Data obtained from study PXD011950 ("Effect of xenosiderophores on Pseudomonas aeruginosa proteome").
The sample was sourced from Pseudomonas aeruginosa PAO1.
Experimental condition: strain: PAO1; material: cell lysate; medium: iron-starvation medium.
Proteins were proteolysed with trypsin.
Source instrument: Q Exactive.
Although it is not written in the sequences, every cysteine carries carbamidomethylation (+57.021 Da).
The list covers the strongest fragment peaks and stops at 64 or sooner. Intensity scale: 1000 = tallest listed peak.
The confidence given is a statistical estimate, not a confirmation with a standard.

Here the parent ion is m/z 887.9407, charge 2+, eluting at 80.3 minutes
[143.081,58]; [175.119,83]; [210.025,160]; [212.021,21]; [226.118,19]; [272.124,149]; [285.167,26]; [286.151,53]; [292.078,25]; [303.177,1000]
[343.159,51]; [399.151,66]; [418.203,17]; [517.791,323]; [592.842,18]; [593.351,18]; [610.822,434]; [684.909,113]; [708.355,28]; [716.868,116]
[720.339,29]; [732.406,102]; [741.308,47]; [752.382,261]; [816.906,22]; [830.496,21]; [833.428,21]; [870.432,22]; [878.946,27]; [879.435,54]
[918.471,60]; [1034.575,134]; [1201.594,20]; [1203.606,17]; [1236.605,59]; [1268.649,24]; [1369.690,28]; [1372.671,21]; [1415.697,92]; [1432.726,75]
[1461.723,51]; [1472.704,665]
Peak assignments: y1 +R = 175.119; y2 +Q = 303.177; y3 +D = 418.203; y8 = 1034.575; y8^2 = 517.791; y10^2 +AD = 610.822; y12 +PD = 1432.726; y12^2 = 716.868; y13^2 +A = 752.382; y14^2 +E = 816.906; b2 +AA = 143.081; b3 +E = 272.124; b4 +A = 343.159; b8 = 741.308; b14 = 1472.704; y2-H2O = 285.167; y2-NH3 = 286.151; y5-NH3 = 720.339; y6-NH3 = 833.428; y10-NH3 = 1203.606; y12-NH3 = 1415.697; y12-NH3^2 = 708.355; p-NH3^2 = 879.435; internal-PDAD = 399.151
Possible sequences:
1) AAEAPDADALLYRDQR | very high, 99%
Intensity explained: 83%
Taxon: Pseudomonas aeruginosa
Order not shown by the fragments: P5-D6, A7-D8, A9-R13